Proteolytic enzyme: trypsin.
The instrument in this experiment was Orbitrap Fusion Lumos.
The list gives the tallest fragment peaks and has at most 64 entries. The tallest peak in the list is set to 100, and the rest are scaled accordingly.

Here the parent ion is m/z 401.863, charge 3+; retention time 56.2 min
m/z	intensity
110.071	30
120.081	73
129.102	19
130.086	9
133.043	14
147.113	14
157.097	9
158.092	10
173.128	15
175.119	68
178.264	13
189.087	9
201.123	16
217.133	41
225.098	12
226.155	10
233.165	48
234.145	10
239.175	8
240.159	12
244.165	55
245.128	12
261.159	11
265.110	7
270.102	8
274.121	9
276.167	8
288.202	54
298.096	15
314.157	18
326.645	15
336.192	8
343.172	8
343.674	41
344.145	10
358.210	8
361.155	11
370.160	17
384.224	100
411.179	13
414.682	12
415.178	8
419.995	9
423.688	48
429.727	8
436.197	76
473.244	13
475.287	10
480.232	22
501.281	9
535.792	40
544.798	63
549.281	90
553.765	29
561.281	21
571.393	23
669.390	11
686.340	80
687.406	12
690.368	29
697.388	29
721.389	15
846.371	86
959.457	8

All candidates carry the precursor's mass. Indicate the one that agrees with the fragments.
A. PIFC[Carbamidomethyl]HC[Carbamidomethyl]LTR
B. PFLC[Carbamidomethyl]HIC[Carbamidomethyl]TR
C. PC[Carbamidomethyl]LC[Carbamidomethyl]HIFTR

PFLC[Carbamidomethyl]HIC[Carbamidomethyl]TR, choice B. Matching the b and y ions to the spectrum gives 9 for A, 13 for B and 3 for C.

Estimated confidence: 0.99
Marked peaks: H immonium (110.071), F immonium (120.081), C(cam) immonium (133.043), y(1)-NH3 (158.092), y(1) (175.119), a(2) (217.133), internal FL-CO (233.165), b(2) (245.128), internal FL (261.159), internal C[Carbamidomethyl]H-CO (270.102), internal LC[Carbamidomethyl] (274.121), y(2) (276.167), internal C[Carbamidomethyl]H (298.096), y(5)++ (343.674), b(3) (358.210), internal LC[Carbamidomethyl]H (411.179), y(6)-H2O++ (414.682), y(6)-NH3++ (415.178), y(6)++ (423.688), y(3) (436.197), y(7)++ (480.232), y(4) (549.281), y(8)++ (553.765), y(5) (686.340), y(6) (846.371), y(7) (959.457)